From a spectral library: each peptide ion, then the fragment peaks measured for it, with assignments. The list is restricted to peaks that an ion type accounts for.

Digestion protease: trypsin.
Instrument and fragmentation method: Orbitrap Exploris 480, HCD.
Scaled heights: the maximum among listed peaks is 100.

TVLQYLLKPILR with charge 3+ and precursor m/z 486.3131
173.127	100	a2
201.122	18	b2
242.149	26	internal LQ
405.210	10	internal LQY
498.338	29	y4
508.337	12	y8^2
563.856	11	y9-17^2
626.430	17	y5
628.905	33	y10^2
739.517	18	y6
852.601	16	y7
1015.657	24	y8
Certainty: firm, 99%

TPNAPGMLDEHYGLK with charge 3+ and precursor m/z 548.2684
129.101	67	y1-18
130.085	21	y1-17
136.074	19	immonium Y
147.111	31	y1
171.112	27	a2
181.096	4	b2-18
199.106	26	b2
226.117	6	internal APG
260.196	5	y2
283.137	22	internal PNA
286.122	10	internal PGM
309.172	4	y5^2
313.149	11	b3
317.215	18	y3
356.189	6	a4
364.688	8	y6-18^2
373.694	6	y6^2
382.133	4	internal DEH
384.185	21	b4
399.203	5	internal PGML
431.208	6	y7^2
437.211	4	internal PNAPG
480.277	18	y4
487.746	10	y8^2
514.229	10	internal PGMLD
514.579	29	y14^3
538.258	11	b6
553.266	5	y9^2
568.252	6	internal PNAPGM
581.777	6	y10^2
617.333	15	y5
621.294	6	y11-18^2
630.302	100	y11^2
651.295	4	b7-18
665.816	18	y12^2
669.299	10	b7
692.300	4	b13^2
746.378	18	y6
861.404	41	y7
897.395	4	b9
974.478	28	y8
1105.529	7	y9
1162.541	17	y10
1259.603	13	y11
Certainty: firm, 99%

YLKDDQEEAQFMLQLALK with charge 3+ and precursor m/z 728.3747
120.079	86	immonium F
129.101	59	y1-18
130.085	24	y1-17
136.074	100	immonium Y
147.112	40	y1
200.102	27	internal AQ
242.149	20	internal LQ
249.158	47	a2
260.194	22	y2
277.153	23	b2
331.231	14	y3
444.311	24	y4
482.284	14	y8^2
511.225	17	b8^2
572.374	31	y5
635.296	15	b5
685.453	64	y6
816.500	87	y7
892.390	30	b7
963.559	100	y8
1021.444	36	b8
1074.581	19	y9-17
1092.475	19	b9
1220.524	24	b10
Certainty: firm, 99%